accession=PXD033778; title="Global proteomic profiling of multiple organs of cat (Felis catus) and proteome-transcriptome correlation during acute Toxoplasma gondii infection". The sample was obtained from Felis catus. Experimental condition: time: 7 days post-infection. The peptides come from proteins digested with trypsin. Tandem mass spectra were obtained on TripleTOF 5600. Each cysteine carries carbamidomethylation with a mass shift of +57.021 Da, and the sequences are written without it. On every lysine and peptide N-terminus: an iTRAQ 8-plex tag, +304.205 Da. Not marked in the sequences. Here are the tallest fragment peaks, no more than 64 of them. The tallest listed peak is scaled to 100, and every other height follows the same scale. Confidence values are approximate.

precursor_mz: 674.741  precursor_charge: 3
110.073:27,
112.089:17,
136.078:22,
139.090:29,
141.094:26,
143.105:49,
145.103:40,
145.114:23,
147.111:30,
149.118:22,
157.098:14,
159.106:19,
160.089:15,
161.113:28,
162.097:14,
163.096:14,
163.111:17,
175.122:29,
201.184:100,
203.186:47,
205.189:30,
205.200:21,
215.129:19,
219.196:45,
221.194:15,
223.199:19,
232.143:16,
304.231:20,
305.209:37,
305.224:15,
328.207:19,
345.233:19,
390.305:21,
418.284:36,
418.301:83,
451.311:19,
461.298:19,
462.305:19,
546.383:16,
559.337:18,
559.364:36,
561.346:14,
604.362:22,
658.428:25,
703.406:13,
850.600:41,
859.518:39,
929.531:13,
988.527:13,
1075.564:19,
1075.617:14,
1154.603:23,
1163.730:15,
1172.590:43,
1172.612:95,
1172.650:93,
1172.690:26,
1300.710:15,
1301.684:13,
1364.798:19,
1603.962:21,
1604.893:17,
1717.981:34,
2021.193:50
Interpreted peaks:
175.122	y(1) +R
232.143	y(2) +G
559.364	y(5) +TIL
658.428	y(6) +V
988.527	y(9) +ESN
1075.564	y(10) +S
1172.612	y(11) +P
418.301	b(1) +I
850.600	b(2) +K
1163.730	b(5) +PSE
1364.798	b(7) +SN
1154.603	y(11)-18
390.305	a(1)
112.089	Imm-R-17
Best hit: IKPSESNVTILGR
Chance of being right: 0.99
Monoisotopic mass: 2021.2094 Da; Intensity explained: 25%; Cleavages seen: 9 of 12; Protein: Embryonic ectoderm development (EED, A0ABI7Y2P6); Organism: Felis catus; Measured neutral mass: 2021.201 Da